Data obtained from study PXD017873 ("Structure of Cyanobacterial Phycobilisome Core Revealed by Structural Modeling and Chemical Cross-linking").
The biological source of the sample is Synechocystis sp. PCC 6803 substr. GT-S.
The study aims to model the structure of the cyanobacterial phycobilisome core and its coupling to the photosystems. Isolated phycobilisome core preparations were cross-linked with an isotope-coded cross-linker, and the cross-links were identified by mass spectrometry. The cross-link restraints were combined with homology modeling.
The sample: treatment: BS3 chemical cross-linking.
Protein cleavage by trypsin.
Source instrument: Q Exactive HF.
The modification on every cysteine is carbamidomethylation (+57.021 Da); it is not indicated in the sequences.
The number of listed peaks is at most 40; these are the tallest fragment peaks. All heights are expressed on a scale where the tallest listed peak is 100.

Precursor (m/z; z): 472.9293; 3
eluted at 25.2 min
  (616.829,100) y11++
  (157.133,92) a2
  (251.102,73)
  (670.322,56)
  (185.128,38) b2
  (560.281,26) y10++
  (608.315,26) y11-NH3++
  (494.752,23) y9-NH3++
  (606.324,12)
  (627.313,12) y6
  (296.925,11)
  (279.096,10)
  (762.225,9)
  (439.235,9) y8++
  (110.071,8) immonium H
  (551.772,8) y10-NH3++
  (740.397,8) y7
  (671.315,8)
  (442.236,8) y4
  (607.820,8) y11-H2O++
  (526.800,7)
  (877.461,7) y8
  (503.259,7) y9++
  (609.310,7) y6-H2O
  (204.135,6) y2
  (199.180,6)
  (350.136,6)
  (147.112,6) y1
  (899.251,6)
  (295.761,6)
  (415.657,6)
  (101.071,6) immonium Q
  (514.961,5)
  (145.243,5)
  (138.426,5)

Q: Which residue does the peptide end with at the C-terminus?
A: Lysine, symbol K.

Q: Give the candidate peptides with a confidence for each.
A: {"ALLNQHLANHTGK": 0.99}

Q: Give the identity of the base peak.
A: The signal at m/z 616.829 is annotated y11++: the last 11 residues (LNQHLANHTGK), charge 2+.

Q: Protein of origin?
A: ATP-dependent Clp protease proteolytic subunit 1 (clpP1, P54416), residues 146 to 158.